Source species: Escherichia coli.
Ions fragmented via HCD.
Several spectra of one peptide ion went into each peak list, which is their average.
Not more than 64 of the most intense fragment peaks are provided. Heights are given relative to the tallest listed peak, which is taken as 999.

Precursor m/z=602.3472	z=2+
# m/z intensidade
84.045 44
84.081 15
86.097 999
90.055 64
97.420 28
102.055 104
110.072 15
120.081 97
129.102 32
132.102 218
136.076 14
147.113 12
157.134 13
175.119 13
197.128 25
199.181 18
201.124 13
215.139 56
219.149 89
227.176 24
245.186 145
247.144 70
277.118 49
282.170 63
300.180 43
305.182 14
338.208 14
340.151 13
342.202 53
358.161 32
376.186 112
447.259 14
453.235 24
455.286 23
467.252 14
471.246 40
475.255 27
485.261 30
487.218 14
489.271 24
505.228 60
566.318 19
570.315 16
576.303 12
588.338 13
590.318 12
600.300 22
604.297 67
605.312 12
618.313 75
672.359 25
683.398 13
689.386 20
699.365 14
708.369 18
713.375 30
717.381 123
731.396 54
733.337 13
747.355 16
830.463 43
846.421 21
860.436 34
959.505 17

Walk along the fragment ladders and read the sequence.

The precursor is at m/z 602.3472, its charge is 2+, and its neutral mass is 1202.680 Da.

The b series is read from the N-terminus and starts from a proton (1.007):
b2 247.144: +246.137 = a gap that could be F + V
b3 376.186: +129.042 = E
b4 475.255: +99.069 = V
b5 604.297: +129.042 = E
b6 717.381: +113.084 = L/I
b7 830.463: +113.082 = L/I
b8 959.505: +129.042 = E
From: last b ion; to: whole peptide (MH+ - H2O); difference: 226.17 = maybe L/I + L/I

So far the sequence reads {246.137}EVELLE{226.17}, with masses in place of the unread parts. Any L could be I.

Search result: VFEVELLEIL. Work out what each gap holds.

246.137: VF, 246.137 by calculation
226.17: IL, 226.168 by calculation
Calculated mass 1202.680 Da; observed 1202.680 Da.

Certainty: very high
Explained peaks: 86.097 (Imm-L/I) | 132.102 (y1) | 245.186 (y2) | 717.381 (b6) | 376.186 (b3) | 102.055 (Imm-E) | 120.081 (Imm-F) | 219.149 (a2) | 247.144 (b2) | 604.297 (b5) | 505.228 (int FEVE) | 342.202 (int VEL) | 277.118 (int FE) | 84.045 (Imm-E-18) | 830.463 (b7) | 471.246 (int EVEL) | 358.161 (int EVE) | 485.261 (int ELLE) | 475.255 (b4) | 227.176 (y2-18) | 455.286 (int VELL) | 689.386 (a6) | 959.505 (b8) | 699.365 (b6-18) | 447.259 (a4) | 340.151 (int EVE-18) | 576.303 (a5)